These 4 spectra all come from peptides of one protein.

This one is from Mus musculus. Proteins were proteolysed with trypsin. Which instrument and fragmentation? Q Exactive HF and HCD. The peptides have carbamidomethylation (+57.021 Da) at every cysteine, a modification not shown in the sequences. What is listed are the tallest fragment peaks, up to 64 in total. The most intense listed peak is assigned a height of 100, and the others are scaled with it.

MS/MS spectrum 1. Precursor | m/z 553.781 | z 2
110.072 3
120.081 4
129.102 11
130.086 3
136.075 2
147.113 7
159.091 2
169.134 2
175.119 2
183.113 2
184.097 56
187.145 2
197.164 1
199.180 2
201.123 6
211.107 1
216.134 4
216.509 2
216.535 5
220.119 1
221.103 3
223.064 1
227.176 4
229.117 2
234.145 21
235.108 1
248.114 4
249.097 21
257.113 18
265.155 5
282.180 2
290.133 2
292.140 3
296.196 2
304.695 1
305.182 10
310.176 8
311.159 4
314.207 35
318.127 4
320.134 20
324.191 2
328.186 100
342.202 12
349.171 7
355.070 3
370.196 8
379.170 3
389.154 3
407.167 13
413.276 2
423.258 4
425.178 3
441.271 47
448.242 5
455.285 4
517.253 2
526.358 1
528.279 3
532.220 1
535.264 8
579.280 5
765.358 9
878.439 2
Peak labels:
  147.113 y1
  234.145 y2
  349.171 y3
  448.242 y4
  579.280 y5
  765.358 y6
  878.439 y7
  342.202 b2
  528.279 b3
  129.102 y1-H2O
  130.086 y1-NH3
  216.134 y2-H2O
  324.191 b2-H2O
  201.123 a1
  314.207 a2
  532.220 int. WMVD
  159.091 imm(W)
Suggested sequence: K[+100.0160]IWMVDSK [99%]

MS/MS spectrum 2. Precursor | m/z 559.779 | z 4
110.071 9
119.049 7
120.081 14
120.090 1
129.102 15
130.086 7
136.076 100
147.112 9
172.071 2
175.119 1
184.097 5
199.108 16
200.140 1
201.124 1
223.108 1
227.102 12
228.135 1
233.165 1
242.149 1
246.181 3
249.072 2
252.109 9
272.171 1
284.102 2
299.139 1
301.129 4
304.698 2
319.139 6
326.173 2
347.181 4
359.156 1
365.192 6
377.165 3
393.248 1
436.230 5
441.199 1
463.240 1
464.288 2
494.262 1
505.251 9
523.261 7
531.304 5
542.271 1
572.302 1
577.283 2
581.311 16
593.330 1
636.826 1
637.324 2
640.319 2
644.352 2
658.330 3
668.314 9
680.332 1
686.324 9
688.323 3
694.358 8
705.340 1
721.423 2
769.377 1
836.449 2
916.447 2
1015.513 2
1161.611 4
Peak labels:
  147.112 y1
  246.181 y2
  393.248 y3
  464.288 y4
  593.330 y5
  721.423 y6
  836.449 y7
  1161.611 y9
  581.311 y9 2+
  694.358 y11 2+
  463.240 y11 3+
  252.109 b2
  365.192 b3
  436.230 b4
  523.261 b5
  686.324 b6
  129.102 y1-H2O
  130.086 y1-NH3
  572.302 y9-H2O 2+
  636.826 y10-H2O 2+
  637.324 y10-NH3 2+
  347.181 b3-H2O
  505.251 b5-H2O
  668.314 b6-H2O
  658.330 a6
  199.108 int. PE-CO
  200.140 int. NL-CO
  227.102 int. PE
  228.135 int. NL
  326.173 int. PK[+100.0160]
  441.199 int. PK[+100.0160]D
  110.071 imm(H)
  120.081 imm(F)
  136.076 imm(Y)
Suggested sequence: HNLASYYPEPK[+100.0160]DKEAFVK [99%]

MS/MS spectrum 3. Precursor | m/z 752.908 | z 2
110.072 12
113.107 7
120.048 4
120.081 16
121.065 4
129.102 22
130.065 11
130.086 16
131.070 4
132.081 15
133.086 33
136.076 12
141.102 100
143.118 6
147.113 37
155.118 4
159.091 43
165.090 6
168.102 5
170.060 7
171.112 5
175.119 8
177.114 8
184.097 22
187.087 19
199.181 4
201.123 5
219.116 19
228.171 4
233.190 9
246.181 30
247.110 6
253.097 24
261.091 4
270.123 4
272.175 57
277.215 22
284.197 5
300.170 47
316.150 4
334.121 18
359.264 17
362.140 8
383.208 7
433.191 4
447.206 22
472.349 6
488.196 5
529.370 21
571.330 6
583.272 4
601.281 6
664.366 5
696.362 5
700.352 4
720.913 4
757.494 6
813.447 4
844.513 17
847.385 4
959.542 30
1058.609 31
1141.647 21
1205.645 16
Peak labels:
  147.113 y1
  246.181 y2
  359.264 y3
  472.349 y4
  529.370 y5
  844.513 y7
  959.542 y8
  1058.609 y9
  1205.645 y10
  696.362 y11 2+
  300.170 b2
  447.206 b3
  129.102 y1-H2O
  130.086 y1-NH3
  228.171 y2-H2O
  1141.647 y10-CH4SO
  664.366 y11-CH4SO 2+
  383.208 b3-CH4SO
  272.175 a2
  143.118 int. GL-CO
  171.112 int. GL
  219.116 int. M[+15.9949]V-CO
  247.110 int. M[+15.9949]V
  284.197 int. GLI
  316.150 int. SK[+100.0160]
  334.121 int. WM[+15.9949]
  362.140 int. M[+15.9949]VD
  433.191 int. WM[+15.9949]V
  488.196 int. DSK[+100.0160]G
  159.091 imm(W)
Suggested sequence: IWM[+15.9949]VDSK[+100.0160]GLIVK [99%]

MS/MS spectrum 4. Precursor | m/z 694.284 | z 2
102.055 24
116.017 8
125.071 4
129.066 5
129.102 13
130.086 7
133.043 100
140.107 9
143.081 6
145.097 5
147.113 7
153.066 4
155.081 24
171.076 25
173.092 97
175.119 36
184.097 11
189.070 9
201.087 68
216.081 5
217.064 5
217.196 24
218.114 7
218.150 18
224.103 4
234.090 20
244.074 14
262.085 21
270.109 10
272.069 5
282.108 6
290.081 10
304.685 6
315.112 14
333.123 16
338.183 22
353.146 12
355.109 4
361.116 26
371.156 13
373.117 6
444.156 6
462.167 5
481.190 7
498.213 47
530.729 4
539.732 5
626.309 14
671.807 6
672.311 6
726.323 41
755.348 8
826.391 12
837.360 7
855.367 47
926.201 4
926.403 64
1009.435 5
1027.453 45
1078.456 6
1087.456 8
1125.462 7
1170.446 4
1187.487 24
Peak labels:
  175.119 y1
  338.183 y2
  498.213 y3
  726.323 y4
  855.367 y5
  926.403 y6
  1027.453 y7
  1187.487 y8
  201.087 b2
  361.116 b3
  462.167 b4
  481.190 y3-NH3
  837.360 y5-H2O
  1009.435 y7-H2O
  1170.446 y8-NH3
  444.156 b4-H2O
  173.092 a2
  333.123 a3
  234.090 int. CT-CO
  244.074 int. CT-H2O
  262.085 int. CT
  272.069 int. EC-H2O
  290.081 int. EC
  102.055 imm(E)
  133.043 imm(C(cam))
Suggested sequence: AECTAEK[+100.0160]CYR [99%]

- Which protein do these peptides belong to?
  NADP-dependent malic enzyme, mitochondrial (Me3, Q8BMF3).

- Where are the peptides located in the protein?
  KIWMVDSK (365-372), IWMVDSKGLIVK (366-377), AECTAEKCYR (448-457), HNLASYYPEPKDKEAFVK (559-576).

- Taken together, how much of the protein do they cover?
  They account for 41 of the protein's 604 residues (7%).